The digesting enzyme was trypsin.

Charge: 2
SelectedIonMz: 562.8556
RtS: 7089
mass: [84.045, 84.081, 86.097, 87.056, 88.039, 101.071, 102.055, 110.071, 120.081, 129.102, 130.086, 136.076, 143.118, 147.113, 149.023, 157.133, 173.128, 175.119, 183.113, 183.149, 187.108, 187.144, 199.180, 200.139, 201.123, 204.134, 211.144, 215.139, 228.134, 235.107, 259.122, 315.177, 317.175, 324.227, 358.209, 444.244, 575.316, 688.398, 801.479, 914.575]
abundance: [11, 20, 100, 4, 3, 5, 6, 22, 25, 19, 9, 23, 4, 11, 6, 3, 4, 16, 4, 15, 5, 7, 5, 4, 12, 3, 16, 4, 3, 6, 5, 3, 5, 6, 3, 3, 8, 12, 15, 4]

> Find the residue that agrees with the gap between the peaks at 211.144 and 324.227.
Gap 113.083: leucine or isoleucine (L/I), residue mass 113.084.

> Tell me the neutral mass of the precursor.
Take the m/z, subtract 1.00728, multiply what remains by 2, and you get 1123.697 Da.

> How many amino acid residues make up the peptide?
The peptide is 10 residues long.

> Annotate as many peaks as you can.
* 175.119 = y1
* 575.316 = y5
* 688.398 = y6
* 801.479 = y7
* 211.144 = b2
* 324.227 = b3
* 183.149 = a2
* 187.144 = int. TL-CO
* 215.139 = int. TL
* 84.045 = Imm-E-H2O
* 86.097 = Imm-L/I
* 102.055 = Imm-E

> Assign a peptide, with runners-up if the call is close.
IPIIIGTLER
ID confidence: confident

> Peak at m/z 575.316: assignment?
For m/z 575.316, the assignment is y5: the last 5 residues (GTLER), charge 1+.

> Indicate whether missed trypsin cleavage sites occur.
No.

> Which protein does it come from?
Family M13 non-peptidase homologue (M13 family) (A0A3Q0KBE3), residues 465 to 474.